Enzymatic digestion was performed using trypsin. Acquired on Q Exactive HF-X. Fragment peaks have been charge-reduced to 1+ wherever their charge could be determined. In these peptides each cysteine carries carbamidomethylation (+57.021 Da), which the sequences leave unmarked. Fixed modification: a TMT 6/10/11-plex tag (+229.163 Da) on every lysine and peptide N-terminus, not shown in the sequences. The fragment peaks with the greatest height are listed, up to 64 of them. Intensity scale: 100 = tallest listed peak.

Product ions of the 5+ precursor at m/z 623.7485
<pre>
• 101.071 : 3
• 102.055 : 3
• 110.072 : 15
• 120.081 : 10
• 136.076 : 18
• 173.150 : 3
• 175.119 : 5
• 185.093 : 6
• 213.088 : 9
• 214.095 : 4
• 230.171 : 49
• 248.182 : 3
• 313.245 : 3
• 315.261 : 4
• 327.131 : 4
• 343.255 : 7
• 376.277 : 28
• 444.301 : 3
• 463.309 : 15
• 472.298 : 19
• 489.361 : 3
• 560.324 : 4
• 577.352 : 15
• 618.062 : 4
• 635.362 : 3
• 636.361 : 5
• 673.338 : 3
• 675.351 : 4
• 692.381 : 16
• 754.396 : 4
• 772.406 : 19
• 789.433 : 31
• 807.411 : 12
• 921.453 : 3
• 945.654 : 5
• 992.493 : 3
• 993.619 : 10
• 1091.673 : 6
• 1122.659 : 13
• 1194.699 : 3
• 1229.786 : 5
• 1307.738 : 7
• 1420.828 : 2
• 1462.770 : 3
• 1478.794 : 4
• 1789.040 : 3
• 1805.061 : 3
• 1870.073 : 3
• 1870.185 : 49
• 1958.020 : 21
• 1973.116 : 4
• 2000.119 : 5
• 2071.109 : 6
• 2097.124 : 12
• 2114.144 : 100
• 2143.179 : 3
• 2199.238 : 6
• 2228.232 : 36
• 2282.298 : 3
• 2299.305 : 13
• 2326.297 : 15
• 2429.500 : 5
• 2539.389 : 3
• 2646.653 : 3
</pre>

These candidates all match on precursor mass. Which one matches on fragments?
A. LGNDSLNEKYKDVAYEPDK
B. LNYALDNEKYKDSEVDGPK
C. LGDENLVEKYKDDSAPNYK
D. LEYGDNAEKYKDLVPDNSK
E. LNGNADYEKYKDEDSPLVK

It's D: LEYGDNAEKYKDLVPDNSK.

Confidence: near certain
What each peak is:
mz,ion
102.055,imm E
136.076,imm Y
185.093,int PD-CO
213.088,int PD
230.171,intact tag
315.261,a1
327.131,int PDN
343.255,b1
376.277,y1
444.301,a2
463.309,y2
472.298,b2
560.324,y3-NH3
577.352,y3
635.362,b3
636.361,int YKD
675.351,y4-NH3
692.381,b4
772.406,y5-NH3
789.433,y5
807.411,b5
921.453,b6
992.493,b7
993.619,int KYKD
1478.794,b9
2097.124,b12-NH3
2114.144,b12
2326.297,b14